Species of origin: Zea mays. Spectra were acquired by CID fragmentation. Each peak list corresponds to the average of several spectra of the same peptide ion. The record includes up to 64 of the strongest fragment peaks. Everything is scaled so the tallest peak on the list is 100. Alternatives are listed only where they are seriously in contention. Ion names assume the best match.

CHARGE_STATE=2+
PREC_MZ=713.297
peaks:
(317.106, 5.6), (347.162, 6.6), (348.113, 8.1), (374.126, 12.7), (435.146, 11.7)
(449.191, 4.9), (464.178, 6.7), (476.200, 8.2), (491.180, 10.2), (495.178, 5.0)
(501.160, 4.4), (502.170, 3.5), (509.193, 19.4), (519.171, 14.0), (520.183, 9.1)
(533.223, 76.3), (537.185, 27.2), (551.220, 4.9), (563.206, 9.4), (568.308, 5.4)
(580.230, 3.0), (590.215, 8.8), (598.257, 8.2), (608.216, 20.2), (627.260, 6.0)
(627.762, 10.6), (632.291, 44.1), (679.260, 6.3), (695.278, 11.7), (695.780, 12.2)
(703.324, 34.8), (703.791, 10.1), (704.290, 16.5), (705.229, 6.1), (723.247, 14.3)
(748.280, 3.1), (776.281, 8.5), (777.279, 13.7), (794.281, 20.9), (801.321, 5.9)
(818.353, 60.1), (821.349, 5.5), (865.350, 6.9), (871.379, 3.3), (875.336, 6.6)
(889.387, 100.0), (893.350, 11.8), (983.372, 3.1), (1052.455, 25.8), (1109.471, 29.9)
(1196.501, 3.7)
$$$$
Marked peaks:
y9 889.387
y5 533.223
y8 818.353
y6 632.291
y7 703.324
y11 1109.471
b6 537.185
y10 1052.455
b9 794.281
b7 608.216
a6 509.193
prec-H2O(2+) 704.290
b8 723.247
b6-H2O 519.171
b5 374.126
b10 893.350
b6-H2O+i 520.183
b7-H2O 590.215
b9-H2O 776.281
y4 476.200
a10 865.350
b10-H2O 875.336
y3 347.162
b8-H2O 705.229
y13(2+) 627.260
y8-NH3 801.321
b4 317.106
y12 1196.501
y9-H2O 871.379
a7 580.230
Best match: DGGSGYADAVGEN[Deamidated]GR
Confidence: 99%
Modifications: deamidation on N13
Monoisotopic mass: 1424.5804 Da
Intensity explained: 80%